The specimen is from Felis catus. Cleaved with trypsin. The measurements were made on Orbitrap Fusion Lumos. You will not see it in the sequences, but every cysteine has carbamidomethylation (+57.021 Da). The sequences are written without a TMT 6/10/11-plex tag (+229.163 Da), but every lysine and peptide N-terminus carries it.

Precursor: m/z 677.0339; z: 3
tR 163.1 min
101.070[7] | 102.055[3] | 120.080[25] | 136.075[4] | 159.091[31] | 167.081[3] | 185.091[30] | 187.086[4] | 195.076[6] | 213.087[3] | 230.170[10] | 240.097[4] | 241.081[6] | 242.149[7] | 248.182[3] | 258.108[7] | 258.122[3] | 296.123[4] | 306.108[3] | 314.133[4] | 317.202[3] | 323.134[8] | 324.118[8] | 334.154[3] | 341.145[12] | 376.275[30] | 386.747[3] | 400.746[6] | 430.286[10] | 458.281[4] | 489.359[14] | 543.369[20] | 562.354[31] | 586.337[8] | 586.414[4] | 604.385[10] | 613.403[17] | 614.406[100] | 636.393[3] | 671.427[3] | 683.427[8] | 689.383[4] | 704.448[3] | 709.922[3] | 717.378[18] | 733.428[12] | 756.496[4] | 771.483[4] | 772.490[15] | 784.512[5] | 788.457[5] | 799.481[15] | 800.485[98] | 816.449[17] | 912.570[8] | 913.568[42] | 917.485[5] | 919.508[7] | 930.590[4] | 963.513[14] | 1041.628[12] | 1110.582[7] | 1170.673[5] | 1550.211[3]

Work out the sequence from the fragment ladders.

Precursor neutral mass is 2028.080 Da (m/z 677.0339, charge state 3+).

y series, reading in from the C-terminus, initial value water plus a proton (19.018):
y1 376.275: +357.257 = K(+229.16)
y2 489.359: +113.084 = L/I
y3 604.385: +115.026 = D
y4 733.428: +129.043 = E
y5 919.508: +186.080 = W
The whole peptide (MH+) lies 1109.58 above the last y ion, matching an unread stretch

Starting from a proton (1.007), the b series reads from the N-terminus:
b2 458.281: +457.274 = possibly D + L/I, or E + V, or M + P, after taking off the terminal +229.16
b3 586.337: +128.056 = Q
b4 717.378: +131.041 = M
b5 816.449: +99.071 = V
b6 963.513: +147.064 = F
b7 1110.582: +147.069 = F

That gives [457.274 Da]QMVFFWEDLK; these steps do not settle the rest. Leu and Ile weigh the same, so both are written L.

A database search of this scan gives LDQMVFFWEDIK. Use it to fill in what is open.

[TMT6plex]-LD weighs 457.274, for the gap of 457.274.
The peptide's calculated mass is 2028.080 Da.

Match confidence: 99%
Marked peaks:
| m/z | ion |
|---|---|
| 376.275 | y1 +K |
| 489.359 | y2 +I |
| 604.385 | y3 +D |
| 733.428 | y4 +E |
| 919.508 | y5 +W |
| 458.281 | b2 +LD |
| 586.337 | b3 +Q |
| 717.378 | b4 +M |
| 816.449 | b5 +V |
| 963.513 | b6 +F |
| 1110.582 | b7 +F |
| 430.286 | a2 |
| 689.383 | a4 |
| 788.457 | a5 |
| 101.070 | imm. Q |
| 102.055 | imm. E |
| 120.080 | imm. F |
| 159.091 | imm. W |
| 230.170 | intact tag |